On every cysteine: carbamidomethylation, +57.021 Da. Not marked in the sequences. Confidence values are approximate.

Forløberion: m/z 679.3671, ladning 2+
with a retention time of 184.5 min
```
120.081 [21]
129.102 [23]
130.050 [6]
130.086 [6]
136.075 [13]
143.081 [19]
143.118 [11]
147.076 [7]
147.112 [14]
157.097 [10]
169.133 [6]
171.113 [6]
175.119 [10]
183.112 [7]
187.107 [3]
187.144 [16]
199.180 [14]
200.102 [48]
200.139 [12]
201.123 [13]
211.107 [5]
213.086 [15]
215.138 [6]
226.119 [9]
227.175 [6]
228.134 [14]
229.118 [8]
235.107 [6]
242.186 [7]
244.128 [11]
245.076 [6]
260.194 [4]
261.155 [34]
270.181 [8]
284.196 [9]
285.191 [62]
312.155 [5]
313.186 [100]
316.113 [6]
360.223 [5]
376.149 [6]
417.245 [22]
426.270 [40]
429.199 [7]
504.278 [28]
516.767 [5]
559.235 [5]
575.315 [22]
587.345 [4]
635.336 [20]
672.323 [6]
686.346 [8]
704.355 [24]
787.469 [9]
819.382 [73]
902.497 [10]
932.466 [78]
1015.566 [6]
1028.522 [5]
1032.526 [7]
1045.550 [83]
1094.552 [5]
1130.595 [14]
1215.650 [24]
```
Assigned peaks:
m/z 147.112: y1
m/z 261.155: y2
m/z 360.223: y3
m/z 417.245: y4
m/z 504.278: y5
m/z 575.315: y6
m/z 704.355: y7
m/z 819.382: y8
m/z 932.466: y9
m/z 1045.550: y10
m/z 1215.650: y12
m/z 143.081: b1
m/z 200.102: b2
m/z 313.186: b3
m/z 426.270: b4
m/z 129.102: y1-H2O
m/z 130.086: y1-NH3
m/z 244.128: y2-NH3
m/z 686.346: y7-H2O
m/z 1028.522: y10-NH3
m/z 285.191: a3
m/z 143.118: int(GI-CO)
m/z 157.097: int(GV)
m/z 171.113: int(GI)
m/z 199.180: int(IL-CO)
m/z 201.123: int(LD-CO)
m/z 227.175: int(IL)
m/z 229.118: int(LD)
m/z 245.076: int(DE)
m/z 284.196: int(GIL)
m/z 316.113: int(DEA)
m/z 429.199: int(LDEA)
Putative peptide: [+43.0058]-VGILLDEASGVNK (very strong)
Explained intensity: 75% | Cleavages seen: 12 of 12 | Protein match: Exosome complex component 10 (EXOSC10, Q01780) | Protein positions: 124-136 | Neutral mass: 1356.720 Da | Residues the ladder does not order: none

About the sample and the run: The sample was prepared from Homo sapiens. Conditions of this sample: run type: fraction series; strain: HEK293; material: cells; dose: 250 µg peptide; fraction: 01. The proteins were cleaved with trypsin. The spectra were recorded with HCD fragmentation.